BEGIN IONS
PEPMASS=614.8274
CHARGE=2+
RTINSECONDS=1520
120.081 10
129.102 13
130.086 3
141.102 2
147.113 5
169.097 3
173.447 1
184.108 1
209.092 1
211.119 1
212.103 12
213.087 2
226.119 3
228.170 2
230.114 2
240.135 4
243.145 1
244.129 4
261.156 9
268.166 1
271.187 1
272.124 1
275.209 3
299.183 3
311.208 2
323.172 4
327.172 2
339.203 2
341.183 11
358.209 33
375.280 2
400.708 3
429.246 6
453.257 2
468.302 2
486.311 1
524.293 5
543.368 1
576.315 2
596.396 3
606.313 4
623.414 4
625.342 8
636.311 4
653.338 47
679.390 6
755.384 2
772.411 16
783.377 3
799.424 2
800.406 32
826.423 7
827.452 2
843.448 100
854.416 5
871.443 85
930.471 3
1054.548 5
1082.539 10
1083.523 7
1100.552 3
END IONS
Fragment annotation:
immonium F 120.081
y1-H2O 129.102
y1-NH3 130.086
int AP-CO 141.102
y1 147.113
int AP 169.097
int PN-CO 184.108
b2-NH3 211.119
int PN 212.103
int APG 226.119
int AAP 240.135
y2-H2O 243.145
y2-NH3 244.129
y2 261.156
a3 271.187
b3 299.183
b7^2+ 327.172
y3-NH3 341.183
y3 358.209
b8^2+ 400.708
y4 429.246
b5 453.257
b6 524.293
y5 576.315
parent-NH3^2+ 606.313
a7 625.342
b7-NH3 636.311
b7 653.338
a8 772.411
b8-NH3 783.377
b8 800.406
a9 843.448
b9-NH3 854.416
b9 871.443
y9 930.471
a11 1054.548
b11 1082.539
Interpretation: RAAPGAEFAPNK
Probability correct: 99%
Modified residues: none; Calculated mass: 1227.6360 Da; Precursor mass error: +3.4 ppm; Share of listed intensity explained: 88%; Bonds covered: 8 of 11; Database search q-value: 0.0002; Taxon: Homo sapiens; Neutral mass: 1227.640 Da

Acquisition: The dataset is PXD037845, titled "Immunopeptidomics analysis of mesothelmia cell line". The sample derives from Homo sapiens. The samples were not digested with a protease. Spectra from Orbitrap Fusion.